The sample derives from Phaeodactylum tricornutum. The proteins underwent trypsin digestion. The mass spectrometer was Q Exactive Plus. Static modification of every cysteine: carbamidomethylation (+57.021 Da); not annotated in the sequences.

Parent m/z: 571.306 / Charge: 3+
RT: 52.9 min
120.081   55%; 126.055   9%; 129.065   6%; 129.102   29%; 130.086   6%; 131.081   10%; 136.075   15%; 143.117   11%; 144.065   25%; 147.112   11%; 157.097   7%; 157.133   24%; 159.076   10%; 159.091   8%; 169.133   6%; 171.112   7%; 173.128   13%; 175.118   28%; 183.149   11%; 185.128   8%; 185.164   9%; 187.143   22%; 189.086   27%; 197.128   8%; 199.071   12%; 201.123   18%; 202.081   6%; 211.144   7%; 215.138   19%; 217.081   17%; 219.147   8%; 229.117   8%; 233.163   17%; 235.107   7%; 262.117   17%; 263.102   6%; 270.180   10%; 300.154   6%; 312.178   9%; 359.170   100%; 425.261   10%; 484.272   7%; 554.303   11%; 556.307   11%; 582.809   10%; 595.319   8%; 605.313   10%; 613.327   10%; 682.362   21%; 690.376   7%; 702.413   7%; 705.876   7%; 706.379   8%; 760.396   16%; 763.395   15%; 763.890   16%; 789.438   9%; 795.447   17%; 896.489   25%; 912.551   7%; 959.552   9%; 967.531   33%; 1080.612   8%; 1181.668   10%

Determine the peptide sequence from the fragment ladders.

Neutral precursor mass: 1710.896 Da, from m/z 571.306 at charge 3+.

y ions, from the C-terminus, starting at water plus a proton (19.018):
y1 175.118: +156.100 = R
y2 312.178: +137.060 = H
y3 425.261: +113.083 = L/I
y4 554.303: +129.042 = E
y5 682.362: +128.059 = Q
y6 795.447: +113.085 = L/I
y7 896.489: +101.042 = T
y8 967.531: +71.042 = A
y9 1080.612: +113.081 = L/I
y10 1181.668: +101.056 = T
Between the last y ion and the whole peptide (MH+): 530.24 = unidentified residues

The steps fix {530.24}TLATLQELHR, where a mass stands for residues that they leave open. Any L could be I.

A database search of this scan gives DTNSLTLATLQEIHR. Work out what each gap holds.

530.24 = DTNSL (calculated 530.234)
The peptide's calculated mass is 1710.890 Da.

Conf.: 0.99
Explained peaks: [(175.118, "y1 +R"), (312.178, "y2 +H"), (425.261, "y3 +I"), (554.303, "y4 +E"), (682.362, "y5 +Q"), (795.447, "y6 +L"), (896.489, "y7 +T"), (967.531, "y8 +A"), (484.272, "y8(2+)"), (1080.612, "y9 +L"), (1181.668, "y10 +T"), (217.081, "b2 +DT"), (199.071, "b2-18"), (760.396, "b14-18(2+)"), (189.086, "a2")]